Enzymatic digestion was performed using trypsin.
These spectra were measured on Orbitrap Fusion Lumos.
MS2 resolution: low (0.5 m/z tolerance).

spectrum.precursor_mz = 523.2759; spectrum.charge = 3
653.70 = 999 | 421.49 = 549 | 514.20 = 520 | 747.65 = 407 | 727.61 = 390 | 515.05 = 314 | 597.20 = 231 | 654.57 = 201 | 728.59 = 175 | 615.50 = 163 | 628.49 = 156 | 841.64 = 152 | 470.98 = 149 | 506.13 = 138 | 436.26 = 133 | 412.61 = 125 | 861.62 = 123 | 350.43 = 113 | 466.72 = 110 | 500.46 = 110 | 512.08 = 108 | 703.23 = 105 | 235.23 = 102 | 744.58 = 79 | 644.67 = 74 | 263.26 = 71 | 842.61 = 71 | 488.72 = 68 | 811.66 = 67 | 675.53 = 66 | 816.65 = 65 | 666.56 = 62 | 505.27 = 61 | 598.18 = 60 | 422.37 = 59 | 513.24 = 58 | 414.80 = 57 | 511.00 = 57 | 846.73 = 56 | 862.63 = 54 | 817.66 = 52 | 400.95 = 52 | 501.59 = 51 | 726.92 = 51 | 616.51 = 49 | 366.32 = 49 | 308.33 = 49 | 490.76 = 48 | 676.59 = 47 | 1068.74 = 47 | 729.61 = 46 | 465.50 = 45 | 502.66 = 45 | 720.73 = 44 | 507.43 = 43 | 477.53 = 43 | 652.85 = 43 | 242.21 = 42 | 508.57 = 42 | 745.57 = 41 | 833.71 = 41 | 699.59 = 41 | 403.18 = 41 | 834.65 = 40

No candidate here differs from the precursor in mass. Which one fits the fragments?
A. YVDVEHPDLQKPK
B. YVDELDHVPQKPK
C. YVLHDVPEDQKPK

It's C: YVLHDVPEDQKPK.

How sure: 0.99
Assigned peaks: 235.23 -> a(2) | 263.26 -> b(2) | 412.61 -> y(7)-H2O²⁺ or b(7)²⁺ | 421.49 -> y(7)²⁺ | 436.26 -> y(11)³⁺ | 470.98 -> y(8)²⁺ | 477.53 -> b(8)²⁺ | 500.46 -> y(4) | 597.20 -> y(10)²⁺ | 615.50 -> y(5) | 616.51 -> y(5) 13C | 628.49 -> b(5) | 653.70 -> y(11)²⁺ | 703.23 -> y(12)²⁺ | 727.61 -> b(6) | 728.59 -> b(6) 13C | 744.58 -> y(6) | 745.57 -> y(6) 13C | 841.64 -> y(7) | 842.61 -> y(7) 13C | 1068.74 -> b(9)